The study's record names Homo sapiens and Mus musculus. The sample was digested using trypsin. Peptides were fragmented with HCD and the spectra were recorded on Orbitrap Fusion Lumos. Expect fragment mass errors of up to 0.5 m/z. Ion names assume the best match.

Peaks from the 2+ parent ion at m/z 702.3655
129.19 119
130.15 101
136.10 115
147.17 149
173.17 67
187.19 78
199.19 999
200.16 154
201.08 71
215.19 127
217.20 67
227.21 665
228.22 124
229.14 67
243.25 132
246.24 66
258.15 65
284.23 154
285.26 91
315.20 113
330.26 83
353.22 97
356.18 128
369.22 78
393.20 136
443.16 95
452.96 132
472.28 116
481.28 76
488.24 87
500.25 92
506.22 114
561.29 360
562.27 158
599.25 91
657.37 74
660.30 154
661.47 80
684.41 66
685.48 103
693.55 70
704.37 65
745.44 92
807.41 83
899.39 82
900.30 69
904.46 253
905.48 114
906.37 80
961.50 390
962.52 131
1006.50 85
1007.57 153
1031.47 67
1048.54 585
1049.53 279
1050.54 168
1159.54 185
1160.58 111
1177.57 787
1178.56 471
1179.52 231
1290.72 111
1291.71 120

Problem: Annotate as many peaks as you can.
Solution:
- 147.17: y1+ +K
- 246.24: y2+ +V
- 561.29: y4+ +SC(+125.05)
- 660.30: y5+ +V
- 807.41: y6+ +F
- 904.46: y7+ +P
- 452.96: y7++
- 961.50: y8+ +G
- 481.28: y8++
- 1048.54: y9+ +S
- 1177.57: y10+ +E
- 1290.72: y11+ +L
- 227.21: b2+ +IL
- 356.18: b3+ +E
- 443.16: b4+ +S
- 500.25: b5+ +G
- 129.19: y1-H2O+
- 1031.47: y9-NH3+
- 1159.54: y10-H2O+
- 199.19: a2+
- 472.28: a5+
- 693.55: parent-H2O++
- 562.27: y4+ M+1
- 661.47: y5+ M+1
- 905.48: y7+ M+1
- 962.52: y8+ M+1
- 1049.53: y9+ M+1
- 1178.56: y10+ M+1

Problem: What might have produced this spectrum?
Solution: ILESGPFVSC(+125.05)VK
Confidence: very strong, 99%

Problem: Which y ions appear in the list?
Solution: y1, y2, y4, y5, y6, y7, y8, y9, y10 and y11.

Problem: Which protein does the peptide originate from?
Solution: Serotransferrin (TF, Q29443, Bos taurus), residues 48 to 59.

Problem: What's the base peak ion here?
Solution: The ion a2+ gives the peak at m/z 199.19; it corresponds to the first 2 residues (IL), charge 1+, minus CO.